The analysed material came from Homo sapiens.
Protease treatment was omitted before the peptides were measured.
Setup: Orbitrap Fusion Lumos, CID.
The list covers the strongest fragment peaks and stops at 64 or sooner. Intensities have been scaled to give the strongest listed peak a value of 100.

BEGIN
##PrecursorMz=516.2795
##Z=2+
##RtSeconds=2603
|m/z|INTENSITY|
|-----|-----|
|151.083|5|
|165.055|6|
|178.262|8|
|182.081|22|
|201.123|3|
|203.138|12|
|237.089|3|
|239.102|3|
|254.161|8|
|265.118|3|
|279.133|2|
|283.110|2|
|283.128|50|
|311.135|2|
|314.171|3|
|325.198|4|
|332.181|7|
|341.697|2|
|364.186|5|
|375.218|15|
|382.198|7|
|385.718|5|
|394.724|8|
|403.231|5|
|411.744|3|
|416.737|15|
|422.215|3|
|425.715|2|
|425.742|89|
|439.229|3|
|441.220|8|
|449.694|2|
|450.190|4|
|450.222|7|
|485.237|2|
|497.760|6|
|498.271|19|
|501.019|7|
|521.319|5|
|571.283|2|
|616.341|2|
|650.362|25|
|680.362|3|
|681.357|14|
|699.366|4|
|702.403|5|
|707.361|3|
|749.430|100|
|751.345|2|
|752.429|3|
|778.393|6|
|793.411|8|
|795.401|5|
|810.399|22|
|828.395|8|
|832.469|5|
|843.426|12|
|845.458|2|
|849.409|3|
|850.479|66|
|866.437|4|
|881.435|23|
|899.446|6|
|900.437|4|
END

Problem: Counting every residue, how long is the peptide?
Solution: It has 9 residues.

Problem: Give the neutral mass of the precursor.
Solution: Take the m/z, subtract 1.00728, multiply what remains by 2, and you get 1030.544 Da.

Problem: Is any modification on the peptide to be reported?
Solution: The answer is no.

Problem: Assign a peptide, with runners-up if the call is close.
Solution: RPAPVEVTY (secure, 99%)

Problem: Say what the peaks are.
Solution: y1 at 182.081, internal-VT at 201.123, b2 at 254.161, y2-H2O at 265.118, y2 at 283.128, b3 at 325.198, y3-H2O at 364.186, b7 2+ at 375.218, y3 at 382.198, b8-H2O 2+ at 416.737, b8 2+ at 425.742, b5 at 521.319, b6 at 650.362, y6 at 707.361, b7 at 749.430, y7 at 778.393, b8-H2O at 832.469, b8 at 850.479

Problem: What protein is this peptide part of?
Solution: Protein tyrosine phosphatase type IVA 1 (PTP4A1, Q93096), residues 6 to 14.